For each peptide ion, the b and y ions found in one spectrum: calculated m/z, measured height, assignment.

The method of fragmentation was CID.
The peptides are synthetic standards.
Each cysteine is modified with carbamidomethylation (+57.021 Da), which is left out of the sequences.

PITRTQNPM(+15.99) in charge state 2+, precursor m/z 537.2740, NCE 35
    166.0532 [11] y1
    211.1441 [11] b2
    263.1060 [7] y2
    432.2056 [25] y7++
    454.7511 [54] b8++
    505.2075 [100] y4
    863.4040 [36] y7
    908.4948 [36] b8

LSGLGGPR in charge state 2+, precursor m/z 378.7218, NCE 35
    201.1234 [36] b2
    258.1448 [7] b3
    272.1717 [2] y2
    278.6637 [2] y6++
    322.1797 [2] y7++
    329.1932 [14] y3
    371.2289 [29] b4
    386.2146 [74] y4
    428.2504 [7] b5
    499.2987 [8] y5
    556.3202 [100] y6
    643.3522 [26] y7

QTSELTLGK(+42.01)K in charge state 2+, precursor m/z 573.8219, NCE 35
    230.1135 [21] b2
    294.6894 [8] y5++
    317.2183 [29] y2
    374.2398 [100] y3
    446.1881 [32] b4
    459.2687 [12] y8++
    487.3239 [74] y4
    500.7691 [36] b9++
    509.7926 [34] y9++
    559.2722 [36] b5
    588.3715 [88] y5
    660.3199 [14] b6
    701.4556 [45] y6
    773.4039 [10] b7
    830.4982 [28] y7
    917.5302 [47] y8
    1000.5309 [30] b9
    1018.5779 [17] y9

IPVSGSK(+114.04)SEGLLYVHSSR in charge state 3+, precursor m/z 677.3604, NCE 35
    211.1441 [2] b2
    243.6246 [4] y4++
    262.1510 [2] y2
    293.1588 [4] y5++
    310.2125 [6] b3
    349.1830 [9] y3
    374.6905 [4] y6++
    397.2445 [2] b4
    431.2325 [8] y7++
    435.7376 [2] b8++
    454.2660 [2] b5
    486.2419 [34] y4
    487.7745 [4] y8++
    500.2589 [4] b9++
    516.2853 [9] y9++
    528.7697 [8] b10++
    541.2980 [9] b6
    580.8066 [4] y10++
    585.3104 [34] y5
    624.3226 [15] y11++
    641.8537 [21] b12++
    723.3854 [4] b13++
    745.3915 [4] y12++
    748.3737 [42] y6
    772.9196 [6] b14++
    783.4359 [4] b7
    788.9075 [6] y13++
    817.4183 [13] y14++
    841.4490 [13] b15++
    861.4577 [100] y7
    870.4680 [2] b8
    884.9650 [9] b16++
    910.4685 [36] y16++
    928.4811 [6] b17++
    958.9949 [25] y17++
    974.5418 [4] y8
    999.5106 [4] b9
    1031.5632 [6] y9
    1056.5320 [4] b10
    1169.6161 [6] b11
    1282.7002 [2] b12

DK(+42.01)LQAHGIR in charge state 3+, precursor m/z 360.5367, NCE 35
    175.1190 [1] y1
    241.6453 [4] y4++
    277.1639 [10] y5++
    286.1397 [27] b2
    341.1932 [23] y6++
    345.2245 [8] y3
    368.1928 [2] b6++
    397.7352 [100] y7++
    399.2238 [6] b3
    482.2834 [6] y4
    553.3205 [8] y5

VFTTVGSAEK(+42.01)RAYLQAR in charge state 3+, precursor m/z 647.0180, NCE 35
    247.1441 [6] b2
    348.1918 [3] b3
    374.2146 [2] y3
    439.2538 [3] y7++
    449.2395 [2] b4
    487.2987 [7] y4
    524.3065 [6] y8++
    531.7769 [4] b10++
    548.3079 [11] b5
    588.8278 [8] y9++
    605.3293 [3] b6
    609.8275 [4] b11++
    624.3464 [9] y10++
    667.8624 [12] y11++
    696.3731 [100] y12++
    721.3992 [2] y6
    726.8777 [7] b13++
    745.9073 [27] y13++
    763.3985 [2] b8
    783.4197 [2] b14++
    796.4312 [23] y14++
    847.4490 [95] b15++
    877.5002 [2] y7
    920.4892 [4] y16++

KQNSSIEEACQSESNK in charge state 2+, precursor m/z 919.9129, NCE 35
    257.1608 [2] b2
    261.1557 [2] y2
    348.1878 [17] y3
    371.2037 [4] b3
    458.2358 [6] b4
    462.1980 [1] y8++
    477.2303 [19] y4
    494.2407 [5] b9++
    545.2678 [5] b5
    564.2624 [36] y5
    574.2560 [2] b10++
    638.2853 [2] b11++
    647.7827 [2] y11++
    658.3519 [31] b6
    681.8013 [5] b12++
    691.2986 [1] y12++
    692.3210 [18] y6
    734.8146 [2] y13++
    746.3226 [1] b13++
    787.3945 [37] b7
    789.8387 [2] b14++
    846.8601 [54] b15++
    852.3516 [66] y7
    855.8654 [40] y15++
    923.3887 [5] y8
    987.4742 [51] b9
    1052.4313 [70] y9
    1147.5048 [25] b10
    1181.4739 [100] y10
    1275.5634 [39] b11
    1294.5580 [35] y11
    1362.5955 [18] b12
    1381.5900 [23] y12
    1468.6221 [24] y13
    1491.6381 [35] b13
    1578.6700 [13] b14
    1582.6649 [49] y14
    1692.7130 [8] b15
    1710.7235 [10] y15

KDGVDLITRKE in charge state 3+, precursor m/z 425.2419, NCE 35
    148.0604 [21] y1
    200.6132 [2] b4++
    244.1292 [2] b2
    258.1266 [2] b5++
    267.1557 [9] y4++
    276.1554 [3] y2
    314.6687 [2] b6++
    323.6978 [15] y5++
    371.2107 [11] b7++
    380.2398 [100] y6++
    400.2191 [3] b4
    432.2565 [3] y3
    437.7533 [3] y7++
    487.2875 [3] y8++
    499.7851 [17] b9++
    515.2460 [69] b5
    533.3042 [66] y4
    563.8326 [60] b10++
    573.3117 [97] y10++
    628.3301 [23] b6
    646.3882 [14] y5
    741.4141 [2] b7
    759.4723 [3] y6
    874.4993 [2] y7
    998.5629 [1] b9

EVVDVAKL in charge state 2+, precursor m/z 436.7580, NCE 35
    132.1019 [22] y1
    229.1183 [9] b2
    260.1969 [80] y2
    322.7025 [34] y6++
    328.1867 [2] b3
    331.2340 [100] y3
    371.2107 [49] b7++
    372.2367 [5] y7++
    430.3024 [31] y4
    542.2820 [2] b5
    545.3293 [53] y5
    613.3192 [15] b6
    644.3978 [26] y6
    741.4141 [20] b7
    743.4662 [2] y7

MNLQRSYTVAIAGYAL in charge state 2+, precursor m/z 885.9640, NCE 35
    366.2024 [3] y3
    423.2238 [7] y4
    487.2333 [2] b4
    494.2609 [29] y5
    547.2766 [12] b9++
    582.7952 [8] b10++
    607.3450 [18] y6
    639.3372 [14] b11++
    643.3344 [8] b5
    674.8557 [20] b12++
    678.3821 [44] y7
    703.3665 [45] b13++
    706.8802 [3] y13++
    730.3665 [14] b6
    777.4505 [12] y8
    784.8981 [60] b14++
    820.4437 [79] y15++
    893.4298 [11] b7
    994.4775 [13] b8
    1041.5615 [4] y10
    1093.5459 [100] b9
    1128.5935 [2] y11
    1164.5830 [38] b10
    1277.6671 [95] b11
    1284.6947 [3] y12
    1348.7042 [43] b12
    1405.7256 [12] b13
    1412.7533 [2] y13

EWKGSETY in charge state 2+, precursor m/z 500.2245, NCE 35
    182.0812 [100] y1
    283.1288 [67] y2
    316.1292 [2] b2
    409.6876 [22] b7++
    412.1714 [11] y3
    435.7032 [3] y7++
    556.2249 [10] y5
    684.3199 [24] y6
    717.3203 [5] b6
    818.3679 [14] b7

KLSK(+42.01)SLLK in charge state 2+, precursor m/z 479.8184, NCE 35
    147.1128 [7] y1
    242.1863 [8] b2
    260.1969 [8] y2
    293.6816 [1] b5++
    329.2183 [1] b3
    359.2289 [3] y6++
    373.2809 [2] y3
    406.7657 [1] b7++
    415.7709 [7] y7++
    460.3130 [6] y4
    499.3239 [3] b4
    586.3559 [3] b5
    630.4185 [5] y5
    699.4399 [19] b6
    717.4505 [90] y6
    812.5240 [47] b7
    830.5346 [100] y7

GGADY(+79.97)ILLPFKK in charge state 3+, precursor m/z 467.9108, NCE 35
    186.0873 [5] b3
    260.1681 [12] y4++
    301.1143 [3] b4
    316.7101 [10] y5++
    373.2522 [5] y6++
    422.2762 [3] y3
    429.7942 [69] y7++
    519.3289 [55] y4
    544.1439 [3] b5
    551.3090 [15] y8++
    608.8225 [100] y9++
    632.4130 [9] y5
    644.3411 [67] y10++
    657.2280 [12] b6
    672.8518 [2] y11++
    745.4971 [2] y6
    770.3121 [29] b7
    883.3961 [4] b8

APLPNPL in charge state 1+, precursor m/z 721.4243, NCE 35
    229.1547 [32] y2
    282.1812 [2] b3
    343.1976 [2] y3
    379.2340 [3] b4
    440.2504 [100] y4
    493.2769 [32] b5
    553.3344 [27] y5
    590.3297 [3] b6
    650.3872 [4] y6